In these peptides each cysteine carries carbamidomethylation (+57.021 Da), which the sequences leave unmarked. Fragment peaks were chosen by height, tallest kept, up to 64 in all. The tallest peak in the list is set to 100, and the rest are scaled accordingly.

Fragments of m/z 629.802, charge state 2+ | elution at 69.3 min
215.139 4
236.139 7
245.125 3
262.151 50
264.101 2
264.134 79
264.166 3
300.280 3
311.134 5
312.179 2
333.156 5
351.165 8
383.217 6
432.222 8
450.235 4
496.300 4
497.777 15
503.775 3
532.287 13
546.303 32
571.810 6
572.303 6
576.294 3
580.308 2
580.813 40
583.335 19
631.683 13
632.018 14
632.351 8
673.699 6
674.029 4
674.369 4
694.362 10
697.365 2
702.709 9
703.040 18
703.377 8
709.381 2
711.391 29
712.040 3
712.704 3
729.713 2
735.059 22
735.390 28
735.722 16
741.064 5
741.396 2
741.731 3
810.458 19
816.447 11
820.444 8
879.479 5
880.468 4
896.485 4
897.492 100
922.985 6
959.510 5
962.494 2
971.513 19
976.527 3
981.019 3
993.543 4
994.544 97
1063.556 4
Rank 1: S[Phospho]PPSVQSLAMR[Label:13C(6)]
Match confidence: very strong, 99%
Modifications: phosphorylation on S1 and a heavy SILAC label on R11
Formula: C43[13C]6H86N15O19PS
Calculated monoisotopic mass: 1257.5884 Da
Matched intensity: 57%
From protein: Histone-lysine N-methyltransferase EHMT2 (EHMT2, Q96KQ7)
Protein's organism: Homo sapiens
Observed mass: 1257.589 Da
Residues whose order the peaks leave open: M10-R11
Peak assignments: y2 312.18, y3 383.22, y4 496.30, y5 583.34, y6 711.39, y7 810.46, y8 897.49, y9 994.54, y9^2+ 497.78, y10^2+ 546.30, y6-17 694.36, y8-18 879.48, y8-17 880.47, y9-18 976.53, b3-98 264.13, b4-98 351.17, b5-98 450.24, p-98^2+ 580.81

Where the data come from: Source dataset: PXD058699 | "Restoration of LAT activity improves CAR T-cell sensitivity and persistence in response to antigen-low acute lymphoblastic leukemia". Organism: Homo sapiens. Recorded for this sample: strain: Jurkat (CD22BBz CAR clone) co-incubated with NALM6; material: cells; time: 15 min co-incubation; extract: phosphopeptides (TiO2 and Fe-NTA enrichment); fraction: high pH fraction 5. The digest was prepared with trypsin. MS2 spectra: HCD, acquired on Q Exactive HF-X.